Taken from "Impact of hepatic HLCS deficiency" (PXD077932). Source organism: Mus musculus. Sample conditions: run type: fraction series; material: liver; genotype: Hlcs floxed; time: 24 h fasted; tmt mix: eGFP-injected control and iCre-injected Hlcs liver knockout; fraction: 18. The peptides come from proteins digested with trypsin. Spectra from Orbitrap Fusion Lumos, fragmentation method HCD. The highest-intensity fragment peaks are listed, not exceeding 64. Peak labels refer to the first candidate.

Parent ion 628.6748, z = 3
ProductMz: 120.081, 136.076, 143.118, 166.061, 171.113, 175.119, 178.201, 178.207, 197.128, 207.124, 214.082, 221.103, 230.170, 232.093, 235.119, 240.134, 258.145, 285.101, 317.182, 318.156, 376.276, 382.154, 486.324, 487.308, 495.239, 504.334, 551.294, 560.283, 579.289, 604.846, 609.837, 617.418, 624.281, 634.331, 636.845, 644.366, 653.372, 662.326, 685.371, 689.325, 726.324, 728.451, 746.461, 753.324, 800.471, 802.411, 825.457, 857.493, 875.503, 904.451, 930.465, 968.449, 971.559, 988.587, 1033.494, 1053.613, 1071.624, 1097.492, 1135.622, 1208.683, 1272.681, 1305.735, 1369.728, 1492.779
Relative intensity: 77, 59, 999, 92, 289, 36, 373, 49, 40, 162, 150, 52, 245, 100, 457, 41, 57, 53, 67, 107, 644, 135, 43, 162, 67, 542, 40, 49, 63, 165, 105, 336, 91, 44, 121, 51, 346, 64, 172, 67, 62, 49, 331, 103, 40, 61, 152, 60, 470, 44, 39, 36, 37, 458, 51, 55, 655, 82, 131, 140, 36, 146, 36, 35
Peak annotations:
- 143.118: a2
- 171.113: b2
- 207.124: int. PH-CO
- 214.082: int. SSG-H2O
- 230.170: cleaved tag
- 232.093: int. SSG
- 235.119: int. PH
- 240.134: b3-H2O
- 258.145: b3
- 285.101: int. HM(+15.99)
- 376.276: y1
- 382.154: int. PHM(+15.99)
- 486.324: y2-H2O
- 487.308: y2-NH3
- 495.239: int. LPHM(+15.99)
- 504.334: y2
- 604.846: y8-CH4SO^2
- 617.418: y3
- 624.281: int. PHM(+15.99)IE
- 636.845: y8^2
- 653.372: y9-CH4SO^2
- 685.371: y9^2
- 728.451: y4-H2O
- 746.461: y4
- 753.324: int. PHM(+15.99)IEE
- 857.493: y5-H2O
- 875.503: y5
- 971.559: y6-NH3
- 988.587: y6
- 1071.624: y7-CH4SO
- 1135.622: y7
- 1208.683: y8-CH4SO
- 1272.681: y8
- 1305.735: y9-CH4SO
- 1369.728: y9
Candidates, best first:
1. AVSSGLPHM(+15.99)IEELQK(+229.16) [98%]
Modifications: oxidation on M9 and a TMT 6/10/11-plex tag on K15 | Calculated monoisotopic mass: 1883.0025 Da | Precursor error: +0.0 ppm | Share of listed intensity explained: 79% | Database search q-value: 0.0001 | Organism: Mus musculus | Observed mass: 1883.003 Da